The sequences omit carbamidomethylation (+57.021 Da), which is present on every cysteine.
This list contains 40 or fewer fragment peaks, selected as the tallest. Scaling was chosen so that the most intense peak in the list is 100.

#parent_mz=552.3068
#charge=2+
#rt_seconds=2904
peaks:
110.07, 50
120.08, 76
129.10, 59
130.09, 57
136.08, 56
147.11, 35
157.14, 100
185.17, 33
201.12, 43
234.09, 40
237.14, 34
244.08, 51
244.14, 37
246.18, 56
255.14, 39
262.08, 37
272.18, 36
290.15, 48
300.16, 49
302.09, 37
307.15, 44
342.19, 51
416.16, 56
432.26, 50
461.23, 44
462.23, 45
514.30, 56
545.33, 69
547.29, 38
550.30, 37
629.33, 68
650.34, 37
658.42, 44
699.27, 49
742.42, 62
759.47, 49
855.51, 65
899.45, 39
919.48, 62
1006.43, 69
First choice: AICTLLGEVK, probability 0.99
Mods: only the fixed ones
Elemental formula: C48H86N12O15S
Monoisotopic mass: 1102.6056 Da
Bonds covered: 6 of 9
Source protein: ENTH domain containing 1 (Enthd1, E9Q1Z2)
Organism: Mus musculus
Observed mass: 1102.599 Da
Labelled peaks: 129.10 [y1-18]; 130.09 [y1-17]; 147.11 [y1]; 157.14 [a2]; 246.18 [y2]; 300.16 [internal LGE]; 545.33 [y5]; 658.42 [y6]; 759.47 [y7]; 919.48 [y8]

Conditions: The material is from Mus musculus. The study seeks interaction partners of the testis serine protease PRSS37. GFP immunoprecipitations from testis lysates of PRSS37-EGFP knock-in heterozygous mice (three) were compared with those from pAcr-EGFP transgenic mice (three), which served as negative controls for nonspecific binding to anti-GFP beads. The sample: material: testis; genotype: PRSS37-EGFP knock-in heterozygous; extract: anti-GFP immunoprecipitation. The digest was prepared with trypsin. These spectra were measured on TripleTOF 5600.